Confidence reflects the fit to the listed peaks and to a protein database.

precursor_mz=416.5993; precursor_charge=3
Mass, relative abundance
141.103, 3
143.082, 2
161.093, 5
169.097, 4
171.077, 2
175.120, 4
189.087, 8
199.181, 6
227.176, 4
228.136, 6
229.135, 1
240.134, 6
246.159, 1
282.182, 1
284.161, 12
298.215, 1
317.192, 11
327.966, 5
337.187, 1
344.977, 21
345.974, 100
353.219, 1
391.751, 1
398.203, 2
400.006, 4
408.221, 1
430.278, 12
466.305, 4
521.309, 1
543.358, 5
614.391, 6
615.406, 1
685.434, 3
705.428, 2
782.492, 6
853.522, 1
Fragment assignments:
mz,ion
175.120,y1
246.159,y2
317.192,y3
430.278,y4
543.358,y5
614.391,y6
685.434,y7
782.492,y8
391.751,y8++
853.522,y9
227.176,b2
298.215,b3
466.305,b5
705.428,b8
199.181,a2
240.134,internal-APA
282.182,internal-LAP
337.187,internal-APAP
353.219,internal-LAPA
408.221,internal-PAPAA
521.309,internal-PAPAAL
Candidates, best first:
#1 LLAPAPAALLAAR	0.99
Mods: none
Monoisotopic mass: 1246.7761 Da
Matched intensity: 31%
Bonds covered: 11 of 12
Protein: Lysosomal-trafficking regulator (LOC113497450, A0A7E5VWT8)
Location: 1263-1275
Residues whose order the peaks leave open: none

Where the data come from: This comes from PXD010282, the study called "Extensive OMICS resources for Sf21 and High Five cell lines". The study's record names Spodoptera frugiperda and Trichoplusia ni. Conditions of this sample: strain: High Five; material: cells; extract: tryptic peptides, high pH reversed-phase prefractionated; method: MaxQuant Andromeda peak list, HCD FTMS. Proteins were digested with trypsin. Fragment m/z values are singly charged equivalents where a charge could be assigned, and as recorded otherwise.